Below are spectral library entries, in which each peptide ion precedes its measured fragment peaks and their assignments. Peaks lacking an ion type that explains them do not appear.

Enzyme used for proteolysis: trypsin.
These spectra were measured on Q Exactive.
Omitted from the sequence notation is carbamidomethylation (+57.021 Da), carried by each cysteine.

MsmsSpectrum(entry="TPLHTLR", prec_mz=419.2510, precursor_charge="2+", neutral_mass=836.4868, ms2=[
    (70.065, 336, "immonium P"),
    (74.061, 125, "a1"),
    (86.097, 124, "immonium L/I"),
    (110.072, 92, "immonium H"),
    (171.113, 120, "a2"),
    (175.119, 106, "y1"),
    (183.150, 127, "internal PL-CO"),
    (199.108, 91, "b2"),
    (211.145, 43, "internal PL"),
    (239.113, 30, "internal HT"),
    (254.653, 86, "y4-H2O++"),
    (288.203, 32, "y2"),
    (294.181, 58, "b3-H2O"),
    (312.192, 24, "b3"),
    (352.198, 16, "internal LHT"),
    (389.251, 241, "y3"),
    (508.299, 65, "y4-H2O"),
    (509.284, 19, "y4-NH3"),
    (526.310, 1000, "y4"),
    (621.384, 61, "y5-H2O"),
    (639.394, 531, "y5"),
    (718.435, 58, "y6-H2O"),
    (736.447, 422, "y6")
])
P(correct): 99%

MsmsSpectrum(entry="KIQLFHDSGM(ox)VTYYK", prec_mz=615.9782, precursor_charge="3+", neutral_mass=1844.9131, ms2=[
    (129.102, 1000, "y1-H2O"),
    (130.086, 288, "y1-NH3"),
    (136.076, 673, "immonium Y"),
    (147.113, 488, "y1"),
    (310.176, 352, "y2"),
    (473.240, 163, "y3"),
    (574.289, 259, "y4"),
    (630.397, 194, "b5"),
    (900.444, 231, "y8-CH4SO"),
    (1015.469, 380, "y9-CH4SO"),
    (1079.467, 230, "y9"),
    (1173.571, 234, "b10"),
    (1216.533, 243, "y10")
])
P(correct): 99%

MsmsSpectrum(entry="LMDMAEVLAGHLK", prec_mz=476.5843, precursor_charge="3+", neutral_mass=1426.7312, ms2=[
    (102.055, 281, "immonium E"),
    (104.054, 289, "immonium M"),
    (110.072, 384, "immonium H"),
    (129.102, 726, "y1-H2O"),
    (130.086, 294, "y1-NH3"),
    (147.113, 285, "y1"),
    (217.137, 550, "a2"),
    (266.124, 389, "internal AGH"),
    (318.113, 319, "internal DMA"),
    (360.159, 240, "b3"),
    (379.210, 486, "internal LAGH"),
    (454.277, 468, "y4"),
    (525.315, 1000, "y5"),
    (638.398, 998, "y6"),
    (737.468, 546, "y7"),
    (866.510, 309, "y8"),
    (937.552, 437, "y9")
])
P(correct): 99%

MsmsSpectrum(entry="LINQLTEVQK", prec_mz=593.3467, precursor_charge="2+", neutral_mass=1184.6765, ms2=[
    (84.081, 100, "immonium K-NH3"),
    (86.097, 1000, "immonium L/I"),
    (101.072, 51, "immonium Q"),
    (129.102, 150, "y1-H2O"),
    (130.086, 57, "y1-NH3"),
    (147.113, 122, "y1"),
    (199.181, 643, "a2"),
    (227.176, 148, "b2"),
    (228.134, 62, "internal IN"),
    (231.098, 52, "internal TE"),
    (243.109, 228, "internal NQ"),
    (257.161, 64, "y2-H2O"),
    (258.145, 128, "y2-NH3"),
    (275.172, 108, "y2"),
    (341.218, 42, "b3"),
    (356.193, 105, "internal INQ"),
    (374.240, 134, "y3"),
    (503.282, 98, "y4"),
    (604.330, 319, "y5"),
    (717.415, 270, "y6"),
    (828.445, 105, "y7-NH3"),
    (845.469, 59, "y7"),
    (942.490, 61, "y8-NH3"),
    (959.517, 375, "y8")
])
P(correct): 99%